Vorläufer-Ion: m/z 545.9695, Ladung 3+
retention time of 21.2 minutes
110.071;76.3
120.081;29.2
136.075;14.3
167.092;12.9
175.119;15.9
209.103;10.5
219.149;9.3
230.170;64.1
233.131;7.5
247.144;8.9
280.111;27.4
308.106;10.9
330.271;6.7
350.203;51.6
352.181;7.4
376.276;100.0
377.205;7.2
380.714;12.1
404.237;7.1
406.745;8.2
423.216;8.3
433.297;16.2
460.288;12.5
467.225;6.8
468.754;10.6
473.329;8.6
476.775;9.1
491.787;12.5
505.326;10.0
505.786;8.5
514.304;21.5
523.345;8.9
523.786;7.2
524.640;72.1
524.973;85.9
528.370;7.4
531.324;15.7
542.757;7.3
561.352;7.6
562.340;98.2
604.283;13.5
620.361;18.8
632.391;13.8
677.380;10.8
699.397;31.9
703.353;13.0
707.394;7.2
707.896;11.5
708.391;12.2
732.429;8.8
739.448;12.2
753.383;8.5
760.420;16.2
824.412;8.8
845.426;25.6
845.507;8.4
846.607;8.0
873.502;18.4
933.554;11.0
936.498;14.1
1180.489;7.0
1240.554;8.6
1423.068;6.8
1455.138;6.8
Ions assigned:
376.276,y1 +K[+229.1629]
562.340,y3 +GE
699.397,y4 +H
350.203,y4++
406.745,y5++ +L
620.361,b3 +FK[+229.1629]D
677.380,b4 +G
824.412,b5 +M[+15.9949]
760.420,b5-CH4SO
873.502,b6-CH4SO
524.640,precursor-CH4SO+++
110.071,Imm-H
120.081,Imm-F
230.170,whole tag
524.973,precursor-CH4SO+++ isotope
Best match: FK[+229.1629]DGM[+15.9949]LHGEK[+229.1629]
Chance of being right: 99%
PTMs: a TMT 6/10/11-plex tag on K2, oxidation on M5 and a TMT 6/10/11-plex tag on K10; Precursor error: +0.6 ppm; Organism: Felis catus; Observed mass: 1634.887 Da

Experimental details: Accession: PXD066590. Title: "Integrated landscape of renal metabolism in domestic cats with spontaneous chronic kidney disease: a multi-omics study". This sample is of Felis catus origin. Sample conditions: material: kidney medulla. Digestion: trypsin. Recorded on Orbitrap Fusion Lumos.